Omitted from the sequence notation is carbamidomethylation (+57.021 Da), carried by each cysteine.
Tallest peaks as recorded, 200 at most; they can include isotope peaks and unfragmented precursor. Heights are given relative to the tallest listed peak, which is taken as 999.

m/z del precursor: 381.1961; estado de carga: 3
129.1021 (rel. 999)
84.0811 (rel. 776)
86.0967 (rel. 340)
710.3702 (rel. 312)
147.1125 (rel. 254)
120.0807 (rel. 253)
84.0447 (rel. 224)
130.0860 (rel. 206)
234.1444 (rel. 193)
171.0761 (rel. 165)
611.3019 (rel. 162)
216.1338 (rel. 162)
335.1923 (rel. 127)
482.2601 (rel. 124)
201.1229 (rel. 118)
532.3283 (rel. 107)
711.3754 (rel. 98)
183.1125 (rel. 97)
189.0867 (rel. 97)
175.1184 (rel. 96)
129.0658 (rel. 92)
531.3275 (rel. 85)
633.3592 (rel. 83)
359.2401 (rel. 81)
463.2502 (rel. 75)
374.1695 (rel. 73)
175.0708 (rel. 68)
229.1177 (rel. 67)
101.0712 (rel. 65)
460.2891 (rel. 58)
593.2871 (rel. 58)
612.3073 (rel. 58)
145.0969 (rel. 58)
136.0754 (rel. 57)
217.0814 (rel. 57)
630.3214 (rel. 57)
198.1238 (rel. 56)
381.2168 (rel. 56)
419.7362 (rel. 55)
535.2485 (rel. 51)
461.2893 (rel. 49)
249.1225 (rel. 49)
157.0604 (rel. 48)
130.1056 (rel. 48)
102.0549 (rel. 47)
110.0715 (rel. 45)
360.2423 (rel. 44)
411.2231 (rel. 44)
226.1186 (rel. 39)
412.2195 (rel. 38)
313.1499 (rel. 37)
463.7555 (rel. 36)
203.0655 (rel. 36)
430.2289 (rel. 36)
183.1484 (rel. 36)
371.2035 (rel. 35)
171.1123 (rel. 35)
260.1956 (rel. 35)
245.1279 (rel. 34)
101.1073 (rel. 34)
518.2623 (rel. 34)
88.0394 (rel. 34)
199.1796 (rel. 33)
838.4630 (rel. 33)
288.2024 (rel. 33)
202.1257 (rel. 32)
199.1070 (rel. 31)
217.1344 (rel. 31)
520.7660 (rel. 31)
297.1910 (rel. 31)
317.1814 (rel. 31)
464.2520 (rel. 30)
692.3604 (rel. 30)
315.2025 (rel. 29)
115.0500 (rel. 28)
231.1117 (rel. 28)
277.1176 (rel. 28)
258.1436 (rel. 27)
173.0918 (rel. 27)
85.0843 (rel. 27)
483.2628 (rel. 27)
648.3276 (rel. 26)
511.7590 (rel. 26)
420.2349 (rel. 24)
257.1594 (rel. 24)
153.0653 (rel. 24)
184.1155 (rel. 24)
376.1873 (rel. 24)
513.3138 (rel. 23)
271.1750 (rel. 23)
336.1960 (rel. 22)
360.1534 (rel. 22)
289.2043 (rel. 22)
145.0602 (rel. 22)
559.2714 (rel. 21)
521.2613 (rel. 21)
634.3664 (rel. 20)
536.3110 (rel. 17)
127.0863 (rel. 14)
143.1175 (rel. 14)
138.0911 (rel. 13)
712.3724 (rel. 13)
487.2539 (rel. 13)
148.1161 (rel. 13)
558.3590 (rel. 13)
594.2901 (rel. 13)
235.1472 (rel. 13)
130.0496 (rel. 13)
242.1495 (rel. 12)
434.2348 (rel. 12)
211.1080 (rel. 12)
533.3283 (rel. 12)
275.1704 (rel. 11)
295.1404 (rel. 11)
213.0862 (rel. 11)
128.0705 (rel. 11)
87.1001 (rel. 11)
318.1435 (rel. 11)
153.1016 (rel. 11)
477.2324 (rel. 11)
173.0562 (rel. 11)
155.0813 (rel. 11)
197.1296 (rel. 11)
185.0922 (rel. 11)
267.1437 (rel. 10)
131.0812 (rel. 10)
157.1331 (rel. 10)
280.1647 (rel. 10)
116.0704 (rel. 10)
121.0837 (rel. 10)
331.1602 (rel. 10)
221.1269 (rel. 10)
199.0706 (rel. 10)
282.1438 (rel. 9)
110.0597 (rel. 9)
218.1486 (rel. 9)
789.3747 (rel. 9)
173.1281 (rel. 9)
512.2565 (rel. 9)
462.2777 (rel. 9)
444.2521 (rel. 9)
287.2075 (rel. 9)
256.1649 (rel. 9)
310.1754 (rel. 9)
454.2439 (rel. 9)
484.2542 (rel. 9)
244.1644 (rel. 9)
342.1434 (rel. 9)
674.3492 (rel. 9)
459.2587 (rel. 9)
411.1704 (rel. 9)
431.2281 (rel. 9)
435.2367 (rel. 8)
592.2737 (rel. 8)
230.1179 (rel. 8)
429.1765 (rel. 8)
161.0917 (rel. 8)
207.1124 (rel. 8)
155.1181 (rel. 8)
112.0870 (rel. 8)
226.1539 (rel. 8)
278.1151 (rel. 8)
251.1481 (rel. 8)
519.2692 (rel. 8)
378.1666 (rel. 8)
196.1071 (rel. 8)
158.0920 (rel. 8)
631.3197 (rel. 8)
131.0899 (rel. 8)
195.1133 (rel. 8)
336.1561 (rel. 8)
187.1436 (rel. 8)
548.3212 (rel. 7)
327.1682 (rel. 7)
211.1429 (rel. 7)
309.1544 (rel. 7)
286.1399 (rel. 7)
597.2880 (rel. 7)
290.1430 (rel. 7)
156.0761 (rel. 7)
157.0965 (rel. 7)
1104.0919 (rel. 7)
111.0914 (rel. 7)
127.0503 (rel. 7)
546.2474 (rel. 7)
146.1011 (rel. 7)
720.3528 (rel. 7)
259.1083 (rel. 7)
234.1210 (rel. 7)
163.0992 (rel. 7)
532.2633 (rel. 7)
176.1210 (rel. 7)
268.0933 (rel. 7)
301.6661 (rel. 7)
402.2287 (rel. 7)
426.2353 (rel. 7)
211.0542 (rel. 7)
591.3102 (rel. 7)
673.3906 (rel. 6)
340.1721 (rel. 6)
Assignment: TDSKVEFTSK - confident
Mods: none
Chemical formula: C49H80N12O19
Theoretical neutral mass: 1140.5663 Da
Precursor mass error: +0.2 ppm
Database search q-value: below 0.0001
Protein: VDAC2 (MEDL_32492, A0A8S3SPQ5)
Taxon: Mytilus edulis
Precursor neutral mass: 1140.566 Da
Fragment matches: 84.0447 [imm(E-H2O)], 84.0811 [imm(K-NH3)], 85.0843 [imm(K-NH3) iso1], 88.0394 [imm(D)], 101.1073 [imm(K)], 102.0549 [imm(E)], 120.0807 [imm(F)], 121.0837 [imm(F) iso1], 129.1021 [y1-H2O], 130.0860 [y1-NH3], 130.1056 [y1-H2O iso1], 131.0899 [y1-NH3 iso1], 147.1125 [y1], 148.1161 [y1 iso1], 189.0867 [a2], 199.0706 [b2-H2O], 216.1338 [y2-H2O], 217.0814 [b2], 234.1444 [y2], 235.1472 [y2 iso1], 297.1910 [int SKV-H2O], 313.1499 [int DSK-H2O], 315.2025 [int SKV], 317.1814 [y3-H2O], 318.1435 [int FTS-H2O], 331.1602 [int DSK], 335.1923 [y3], 336.1561 [int FTS], 336.1960 [y3 iso1], 360.1534 [int EFT-H2O], 376.1873 [int VEF], 378.1666 [int EFT], 411.2231 [y7-NH3++], 419.7362 [y7++], 420.2349 [y7++ iso1], 430.2289 [int DSKV], 431.2281 [int DSKV iso1], 454.2439 [y8-H2O++], 463.2502 [y8++], 463.7555 [y8++ iso1], 464.2520 [y4-H2O], 477.2324 [int VEFT], 482.2601 [y4], 483.2628 [y4 iso1], 511.7590 [y9-H2O++], 512.2565 [y9-H2O++ iso1], 520.7660 [y9++], 593.2871 [y5-H2O], 594.2901 [y5-H2O iso1], 611.3019 [y5], 612.3073 [y5 iso1], 692.3604 [y6-H2O], 710.3702 [y6], 711.3754 [y6 iso1], 712.3724 [y6 iso2], 789.3747 [b7-H2O], 838.4630 [y7]

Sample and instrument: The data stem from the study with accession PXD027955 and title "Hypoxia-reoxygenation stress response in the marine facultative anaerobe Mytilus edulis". Sample from Mytilus edulis. Sample details: material: digestive gland mitochondria; extract: phosphoprotein enrichment; treatment: normoxic control. The peptides come from proteins digested with trypsin. Instrument used: Q Exactive.